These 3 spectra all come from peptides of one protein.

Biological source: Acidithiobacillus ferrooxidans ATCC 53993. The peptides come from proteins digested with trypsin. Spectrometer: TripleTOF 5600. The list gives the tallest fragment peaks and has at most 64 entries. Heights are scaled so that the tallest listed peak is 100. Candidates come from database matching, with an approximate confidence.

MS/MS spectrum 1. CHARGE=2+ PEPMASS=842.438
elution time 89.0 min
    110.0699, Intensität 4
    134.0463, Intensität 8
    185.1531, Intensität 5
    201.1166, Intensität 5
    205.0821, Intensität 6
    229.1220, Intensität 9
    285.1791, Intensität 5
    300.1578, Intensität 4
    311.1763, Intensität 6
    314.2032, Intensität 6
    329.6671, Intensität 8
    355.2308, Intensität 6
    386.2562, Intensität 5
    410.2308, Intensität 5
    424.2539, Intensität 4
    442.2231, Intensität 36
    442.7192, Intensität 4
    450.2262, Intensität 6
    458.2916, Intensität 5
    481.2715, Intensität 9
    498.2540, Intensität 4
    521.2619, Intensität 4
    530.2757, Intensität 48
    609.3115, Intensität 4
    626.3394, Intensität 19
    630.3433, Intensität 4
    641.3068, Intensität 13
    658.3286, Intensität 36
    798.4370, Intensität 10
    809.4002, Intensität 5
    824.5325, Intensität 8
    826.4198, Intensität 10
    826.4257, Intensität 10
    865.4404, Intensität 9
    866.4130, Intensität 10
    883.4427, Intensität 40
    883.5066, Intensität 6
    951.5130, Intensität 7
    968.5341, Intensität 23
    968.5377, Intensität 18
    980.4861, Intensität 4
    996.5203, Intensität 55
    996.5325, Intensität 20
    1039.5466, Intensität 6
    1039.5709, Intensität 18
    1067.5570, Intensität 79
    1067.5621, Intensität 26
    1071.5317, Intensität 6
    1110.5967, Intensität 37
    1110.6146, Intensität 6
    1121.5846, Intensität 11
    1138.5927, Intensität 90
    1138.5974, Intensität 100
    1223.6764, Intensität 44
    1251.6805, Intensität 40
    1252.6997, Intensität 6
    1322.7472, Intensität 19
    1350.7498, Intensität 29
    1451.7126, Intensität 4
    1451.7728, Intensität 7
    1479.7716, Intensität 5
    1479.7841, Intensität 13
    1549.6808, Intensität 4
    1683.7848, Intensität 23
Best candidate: [+144.1021]-RNDQPAGLAAIVEAD
Reliability: confident, 99%
Marked peaks: y1 at 134.0463; y2 at 205.0821; internal AAIV at 355.2308; b7²⁺ at 442.2231; internal PAGLAA at 481.2715; b3 at 530.2757; b11²⁺ at 626.3394; b4-NH3 at 641.3068; b4 at 658.3286; b6-NH3 at 809.4002; b6 at 826.4257; b7-H2O at 865.4404; b7-NH3 at 866.4130; b7 at 883.4427; a8 at 968.5341; b8 at 996.5325; a9 at 1039.5709; b9 at 1067.5621; a10 at 1110.5967; b10-NH3 at 1121.5846; b10 at 1138.5974; b11 at 1251.6805; a12 at 1322.7472; b12 at 1350.7498; b13 at 1479.7841

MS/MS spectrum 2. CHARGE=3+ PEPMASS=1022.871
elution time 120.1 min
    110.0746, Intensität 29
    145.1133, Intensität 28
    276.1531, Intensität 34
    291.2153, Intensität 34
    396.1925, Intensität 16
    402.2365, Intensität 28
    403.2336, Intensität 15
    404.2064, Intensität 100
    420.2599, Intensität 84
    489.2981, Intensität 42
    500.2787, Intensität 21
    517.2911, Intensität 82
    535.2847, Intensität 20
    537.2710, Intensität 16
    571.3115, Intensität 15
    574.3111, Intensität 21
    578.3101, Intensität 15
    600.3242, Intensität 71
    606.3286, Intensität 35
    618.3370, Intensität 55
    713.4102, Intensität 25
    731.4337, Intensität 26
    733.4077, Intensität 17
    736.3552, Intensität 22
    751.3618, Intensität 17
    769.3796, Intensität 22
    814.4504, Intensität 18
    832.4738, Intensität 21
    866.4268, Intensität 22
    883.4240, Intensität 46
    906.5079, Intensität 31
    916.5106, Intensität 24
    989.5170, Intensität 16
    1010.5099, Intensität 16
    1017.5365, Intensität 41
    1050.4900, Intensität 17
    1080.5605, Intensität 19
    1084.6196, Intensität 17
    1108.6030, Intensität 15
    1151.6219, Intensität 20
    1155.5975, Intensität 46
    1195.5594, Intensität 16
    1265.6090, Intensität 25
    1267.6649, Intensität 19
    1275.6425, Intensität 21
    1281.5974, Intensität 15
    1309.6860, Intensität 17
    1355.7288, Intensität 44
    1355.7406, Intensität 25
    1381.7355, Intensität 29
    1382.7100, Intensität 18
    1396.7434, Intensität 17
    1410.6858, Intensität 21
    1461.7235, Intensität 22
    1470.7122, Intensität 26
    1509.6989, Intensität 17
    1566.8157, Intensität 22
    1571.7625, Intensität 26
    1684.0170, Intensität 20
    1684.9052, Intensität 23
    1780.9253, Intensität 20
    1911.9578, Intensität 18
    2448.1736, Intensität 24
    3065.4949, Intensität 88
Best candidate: [+144.1021]-MQITITGQHLDLTDSIK[+144.1021]NYADEK[+144.1021]
Reliability: confident, 99%
Marked peaks: b1 at 276.1531; y1 at 291.2153; y2-NH3 at 403.2336; b2 at 404.2064; y2 at 420.2599; a3 at 489.2981; b3 at 517.2911; y3 at 535.2847; y7²⁺ at 578.3101; b4-H2O at 600.3242; y4 at 606.3286; b4 at 618.3370; b5-H2O at 713.4102; b5 at 731.4337; y5-H2O at 751.3618; y5 at 769.3796; b6-H2O at 814.4504; b6 at 832.4738; y6 at 883.4240; b8 at 1017.5365; y16-H2O²⁺ at 1080.5605; y9 at 1355.7406; b11 at 1382.7100; y12 at 1684.9052; b15-H2O at 1780.9253

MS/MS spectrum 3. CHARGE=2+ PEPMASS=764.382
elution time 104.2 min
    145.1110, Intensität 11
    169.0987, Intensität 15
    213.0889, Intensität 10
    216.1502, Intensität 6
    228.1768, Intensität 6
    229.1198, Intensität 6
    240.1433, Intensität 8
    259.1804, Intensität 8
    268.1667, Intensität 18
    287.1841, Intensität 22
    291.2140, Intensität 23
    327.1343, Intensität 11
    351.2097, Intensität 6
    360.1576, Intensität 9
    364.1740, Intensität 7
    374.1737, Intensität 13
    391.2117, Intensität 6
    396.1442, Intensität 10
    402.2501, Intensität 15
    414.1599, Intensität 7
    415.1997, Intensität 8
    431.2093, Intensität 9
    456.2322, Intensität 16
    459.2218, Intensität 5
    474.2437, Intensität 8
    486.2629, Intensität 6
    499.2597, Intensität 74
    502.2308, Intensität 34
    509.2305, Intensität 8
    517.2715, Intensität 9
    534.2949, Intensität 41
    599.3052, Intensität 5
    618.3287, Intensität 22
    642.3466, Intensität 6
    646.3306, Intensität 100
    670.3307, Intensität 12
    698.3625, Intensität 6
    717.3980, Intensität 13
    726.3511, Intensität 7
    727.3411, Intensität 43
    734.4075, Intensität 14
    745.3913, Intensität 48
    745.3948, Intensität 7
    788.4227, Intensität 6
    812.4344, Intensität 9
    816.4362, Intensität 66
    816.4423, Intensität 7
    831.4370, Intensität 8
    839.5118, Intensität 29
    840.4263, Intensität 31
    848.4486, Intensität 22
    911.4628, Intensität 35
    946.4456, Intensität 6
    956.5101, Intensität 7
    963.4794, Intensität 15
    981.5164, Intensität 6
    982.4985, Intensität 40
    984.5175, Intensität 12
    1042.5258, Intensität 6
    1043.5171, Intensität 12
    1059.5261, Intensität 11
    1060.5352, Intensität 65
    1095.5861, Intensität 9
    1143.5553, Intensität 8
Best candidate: [+144.1021]-NDQPAGLAAIVEAD
Reliability: confident, 99%
Marked peaks: b2 at 374.1737; a3 at 474.2437; b3 at 502.2308; y6-H2O at 599.3052; b5 at 670.3307; b6 at 727.3411; a7 at 812.4344; b7 at 840.4263; b8 at 911.4628; b9 at 982.4985; b10 at 1095.5861

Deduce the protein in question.
Ribosome hibernation promoting factor (raiA, A0A2W1K2K3).

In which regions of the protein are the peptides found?
MQITITGQHLDLTDSIKNYADEK (1-23), RNDQPAGLAAIVEAD (99-113), NDQPAGLAAIVEAD (100-113).

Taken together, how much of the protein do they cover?
They cover 34% of the protein, 38 of its 113 residues.